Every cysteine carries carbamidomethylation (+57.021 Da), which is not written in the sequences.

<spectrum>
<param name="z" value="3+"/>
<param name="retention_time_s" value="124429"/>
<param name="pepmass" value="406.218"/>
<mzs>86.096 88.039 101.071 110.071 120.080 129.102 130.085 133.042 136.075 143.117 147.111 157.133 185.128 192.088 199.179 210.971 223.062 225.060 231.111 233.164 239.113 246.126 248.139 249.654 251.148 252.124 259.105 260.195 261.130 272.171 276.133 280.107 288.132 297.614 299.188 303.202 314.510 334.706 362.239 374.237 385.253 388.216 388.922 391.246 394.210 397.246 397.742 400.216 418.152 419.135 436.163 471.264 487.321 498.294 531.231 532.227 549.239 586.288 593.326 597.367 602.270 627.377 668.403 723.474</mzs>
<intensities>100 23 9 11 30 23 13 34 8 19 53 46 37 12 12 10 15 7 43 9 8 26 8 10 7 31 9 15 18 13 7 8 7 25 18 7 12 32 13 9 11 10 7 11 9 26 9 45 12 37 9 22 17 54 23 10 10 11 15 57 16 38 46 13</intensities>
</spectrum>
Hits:
  QFCIAVTHLK (0.99)
Modified residues: only the fixed ones
Calculated monoisotopic mass: 1215.6434 Da
Bond coverage: 7 of 9
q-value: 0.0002
Stretches of unproven order: Q1-F2, T7-H8
Fragment annotation: 147.111 y(1); 260.195 y(2); 498.294 y(4); 249.654 y(4) 2+; 597.367 y(5); 299.188 y(5) 2+; 668.403 y(6); 334.706 y(6) 2+; 391.246 y(7) 2+; 471.264 y(8) 2+; 314.510 y(8) 3+; 276.133 b(2); 436.163 b(3); 549.239 b(4); 129.102 y(1)-H2O; 130.085 y(1)-NH3; 259.105 b(2)-NH3; 418.152 b(3)-H2O; 419.135 b(3)-NH3; 531.231 b(4)-H2O; 532.227 b(4)-NH3; 602.270 b(5)-H2O; 101.071 a(1); 248.139 a(2); 400.216 prec-H2O 3+; 157.133 IA-CO internal; 185.128 IA internal; 239.113 TH internal; 251.148 HL internal; 86.096 Imm-L/I; 110.071 Imm-H; 120.080 Imm-F; 133.042 Imm-C(cam)

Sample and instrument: The material is from Homo sapiens. The proteins had been digested by trypsin. MS instrument: Q Exactive.